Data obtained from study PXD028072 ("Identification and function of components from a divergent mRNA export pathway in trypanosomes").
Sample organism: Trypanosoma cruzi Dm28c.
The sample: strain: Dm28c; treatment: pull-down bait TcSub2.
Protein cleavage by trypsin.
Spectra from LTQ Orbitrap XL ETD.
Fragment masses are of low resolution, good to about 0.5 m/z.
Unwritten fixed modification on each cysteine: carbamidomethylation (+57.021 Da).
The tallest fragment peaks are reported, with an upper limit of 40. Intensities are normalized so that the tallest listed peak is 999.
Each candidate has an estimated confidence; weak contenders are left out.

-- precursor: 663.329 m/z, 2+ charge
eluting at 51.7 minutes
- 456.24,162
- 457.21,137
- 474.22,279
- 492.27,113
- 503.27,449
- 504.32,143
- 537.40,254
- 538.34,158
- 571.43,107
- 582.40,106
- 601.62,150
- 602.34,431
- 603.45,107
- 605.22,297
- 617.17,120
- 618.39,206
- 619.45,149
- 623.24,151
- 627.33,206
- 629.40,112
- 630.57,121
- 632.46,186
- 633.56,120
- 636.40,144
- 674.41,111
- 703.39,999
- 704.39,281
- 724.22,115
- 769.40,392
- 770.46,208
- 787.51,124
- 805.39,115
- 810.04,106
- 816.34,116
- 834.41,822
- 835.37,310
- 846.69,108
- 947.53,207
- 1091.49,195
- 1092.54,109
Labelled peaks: 503.27 (y4), 602.34 (y5), 703.39 (y6), 834.41 (y7), 947.53 (y8), 1091.49 (y10), 492.27 (b5), 623.24 (b6), 724.22 (b7), 474.22 (b5-H2O), 605.22 (b6-H2O), 805.39 (b8-H2O), 504.32 (y4 isotope), 603.45 (y5 isotope), 704.39 (y6 isotope), 835.37 (y7 isotope), 1092.54 (y10 isotope)
Top candidate: SFGSLMTVDNVR, 0.99
Modifications: none; Elemental formula: C56H92N16O19S; Backbone bonds with an ion: 6 of 11; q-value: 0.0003; Taxon: Trypanosoma cruzi; Observed mass: 1324.643 Da; Order not shown by the fragments: S1-F2, G3-S4, D9-R12